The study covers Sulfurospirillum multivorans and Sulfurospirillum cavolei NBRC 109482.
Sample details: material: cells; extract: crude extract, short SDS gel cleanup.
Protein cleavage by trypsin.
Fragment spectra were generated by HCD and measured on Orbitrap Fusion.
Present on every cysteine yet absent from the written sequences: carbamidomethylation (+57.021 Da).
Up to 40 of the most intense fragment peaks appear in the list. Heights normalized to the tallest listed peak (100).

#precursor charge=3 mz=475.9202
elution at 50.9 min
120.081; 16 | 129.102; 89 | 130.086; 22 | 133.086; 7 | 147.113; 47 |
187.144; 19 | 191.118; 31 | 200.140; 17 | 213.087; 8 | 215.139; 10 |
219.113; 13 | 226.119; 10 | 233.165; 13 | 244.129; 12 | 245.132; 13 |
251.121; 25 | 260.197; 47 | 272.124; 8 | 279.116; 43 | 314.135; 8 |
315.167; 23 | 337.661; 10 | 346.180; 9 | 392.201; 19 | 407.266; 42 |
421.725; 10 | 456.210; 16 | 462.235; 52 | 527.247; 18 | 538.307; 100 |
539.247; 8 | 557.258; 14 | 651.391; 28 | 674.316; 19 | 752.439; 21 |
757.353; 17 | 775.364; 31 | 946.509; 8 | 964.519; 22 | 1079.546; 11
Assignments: y1 +K = 147.113, y2 +I = 260.197, y3 +F = 407.266, y4 +M = 538.307, y5 +I = 651.391, y6 +T = 752.439, y8 +PD = 964.519, y9 +D = 1079.546, b2 +FA = 219.113, b4 +KD = 462.235, b6 +PD = 674.316, b6 2+ = 337.661, b7 +T = 775.364, y1-H2O = 129.102, y1-NH3 = 130.086, y8-H2O = 946.509, b7-H2O = 757.353, a2 = 191.118, TI-CO internal = 187.144, AK internal = 200.140, DP internal = 213.087, TI internal = 215.139, KD internal = 244.129, IM internal = 245.132, MF-CO internal = 251.121, MF internal = 279.116, PDT internal = 314.135, AKD internal = 315.167, TIM internal = 346.180, IMF internal = 392.201, KDPD internal = 456.210, immonium F = 120.081
Best match: FAKDPDTIMFIK
Estimated confidence: secure, 99%
Theoretical neutral mass: 1424.7374 Da
Matched intensity: 91%
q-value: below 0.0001
Protein's organism: Sulfurospirillum multivorans
Neutral mass: 1424.739 Da